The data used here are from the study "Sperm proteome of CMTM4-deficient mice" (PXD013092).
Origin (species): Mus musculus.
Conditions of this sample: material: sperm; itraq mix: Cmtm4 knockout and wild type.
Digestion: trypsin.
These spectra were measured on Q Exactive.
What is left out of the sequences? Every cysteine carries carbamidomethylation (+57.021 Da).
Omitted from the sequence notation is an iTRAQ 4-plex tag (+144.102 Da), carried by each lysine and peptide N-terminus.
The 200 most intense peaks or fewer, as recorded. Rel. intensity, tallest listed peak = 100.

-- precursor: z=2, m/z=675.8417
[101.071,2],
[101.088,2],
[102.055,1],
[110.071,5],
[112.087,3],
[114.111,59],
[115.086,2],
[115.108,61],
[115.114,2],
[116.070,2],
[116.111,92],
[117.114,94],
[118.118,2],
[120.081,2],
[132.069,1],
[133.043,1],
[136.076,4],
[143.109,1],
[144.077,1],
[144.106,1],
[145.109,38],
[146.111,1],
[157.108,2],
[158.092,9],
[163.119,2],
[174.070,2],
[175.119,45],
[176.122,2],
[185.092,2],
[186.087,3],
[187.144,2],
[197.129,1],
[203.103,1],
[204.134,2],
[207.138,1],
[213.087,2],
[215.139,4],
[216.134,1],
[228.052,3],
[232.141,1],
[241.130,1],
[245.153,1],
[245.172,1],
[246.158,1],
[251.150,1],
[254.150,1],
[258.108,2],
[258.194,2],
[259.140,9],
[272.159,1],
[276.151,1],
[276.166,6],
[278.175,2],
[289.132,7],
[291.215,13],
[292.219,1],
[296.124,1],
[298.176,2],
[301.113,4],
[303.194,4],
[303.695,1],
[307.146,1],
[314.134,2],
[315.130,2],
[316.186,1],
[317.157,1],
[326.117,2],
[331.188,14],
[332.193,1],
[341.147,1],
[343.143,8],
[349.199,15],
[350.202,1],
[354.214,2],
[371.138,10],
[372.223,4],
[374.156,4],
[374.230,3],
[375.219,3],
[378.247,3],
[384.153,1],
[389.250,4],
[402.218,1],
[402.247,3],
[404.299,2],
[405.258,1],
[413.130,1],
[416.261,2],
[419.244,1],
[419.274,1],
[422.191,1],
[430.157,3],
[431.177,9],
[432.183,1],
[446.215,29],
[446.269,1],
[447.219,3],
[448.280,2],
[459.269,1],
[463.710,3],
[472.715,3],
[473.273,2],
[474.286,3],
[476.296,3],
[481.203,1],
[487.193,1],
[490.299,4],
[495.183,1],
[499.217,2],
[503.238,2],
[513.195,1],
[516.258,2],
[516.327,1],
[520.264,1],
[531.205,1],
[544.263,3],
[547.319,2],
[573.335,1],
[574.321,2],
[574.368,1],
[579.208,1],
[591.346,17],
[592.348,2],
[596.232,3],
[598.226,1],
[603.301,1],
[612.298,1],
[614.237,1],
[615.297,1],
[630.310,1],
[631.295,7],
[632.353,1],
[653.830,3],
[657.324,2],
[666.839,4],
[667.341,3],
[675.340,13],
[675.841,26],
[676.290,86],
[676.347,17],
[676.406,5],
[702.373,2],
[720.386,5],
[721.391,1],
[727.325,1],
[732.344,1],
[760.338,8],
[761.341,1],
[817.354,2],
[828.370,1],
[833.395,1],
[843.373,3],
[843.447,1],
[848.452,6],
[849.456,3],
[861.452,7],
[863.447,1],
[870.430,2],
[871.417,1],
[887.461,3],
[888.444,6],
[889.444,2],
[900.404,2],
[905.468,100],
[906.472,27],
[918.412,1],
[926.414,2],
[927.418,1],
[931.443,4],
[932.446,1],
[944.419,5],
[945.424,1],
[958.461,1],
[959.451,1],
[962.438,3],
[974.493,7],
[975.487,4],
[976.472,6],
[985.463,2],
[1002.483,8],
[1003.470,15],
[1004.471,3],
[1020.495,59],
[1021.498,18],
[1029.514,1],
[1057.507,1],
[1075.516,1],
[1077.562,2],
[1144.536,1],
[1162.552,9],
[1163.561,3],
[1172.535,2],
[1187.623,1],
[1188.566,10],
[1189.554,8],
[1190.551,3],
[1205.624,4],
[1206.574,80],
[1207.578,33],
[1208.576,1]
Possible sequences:
  WN[Deamidated]GQETTLTR 0.99
Modified residues: deamidation on N2
Theoretical neutral mass: 1349.6697 Da
Precursor error: -0.7 ppm
Backbone bonds with an ion: 9 of 9
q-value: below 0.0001
From protein: Fatty acid-binding protein, heart (Fabp3, P11404)
Location: 98-107
Protein's organism: Mus musculus
Peak assignments: y8 905.468 | reporter ion 117.114 | reporter ion 116.111 | reporter ion 115.108 | reporter ion 114.111 | y9 1020.495 | y1 175.119 | whole tag 145.109 | b2 446.215 | y8 M+1 906.472 | parent++ 675.841 | y9 M+1 1021.498 | parent++ M+1 676.347 | y5 591.346 | y9-NH3 1003.470 | b1 331.188 | y2-NH3 259.140 | y1-NH3 158.092 | y9-H2O 1002.483 | b5 760.338 | b4 631.295 | y7 848.452 | y2 276.166 | y8-NH3 888.444 | b7-H2O 944.419 | y6 720.386 | a1 303.194 | y4 490.299 | internal TL 215.139 | y3 389.250 | y3-NH3 372.223 | parent-H2O++ 666.839 | internal N[Deamidated]GQ 301.113 | y8-H2O 887.461 | imm. R-NH3 112.087 | y9-NH3 M+1 1004.471 | y7 M+1 849.456 | b2 M+1 447.219 | internal N[Deamidated]GQE 430.157 | b7 962.438 | parent-H2O++ M+1 667.341 | internal GQ 186.087 | b6-H2O 843.373 | reporter ion 115.114 | internal TT-H2O 185.092 | internal GQE 315.130 | internal TL-CO 187.144 | b3 503.238 | y4-NH3 473.273 | y5 M+1 592.348 | internal QE 258.108 | y8-NH3 M+1 889.444 | reporter ion M+1 118.118 | y1-H2O 157.108 | y1 M+1 176.122 | imm. Q 101.071 | y6-H2O 702.373 | y5-NH3 574.321 | internal TTL-H2O 298.176 | y5-H2O 573.335 | a4 603.301 | b8-H2O 1057.507 | internal TTL 316.186 | b5 M+1 761.341 | whole tag M+1 146.111 | internal TT 203.103 | a5 732.344 | b7-H2O M+1 945.424 | y6 M+1 721.391 | b1 M+1 332.193 | imm. E 102.055 | internal TL-H2O 197.129 | b8 1075.516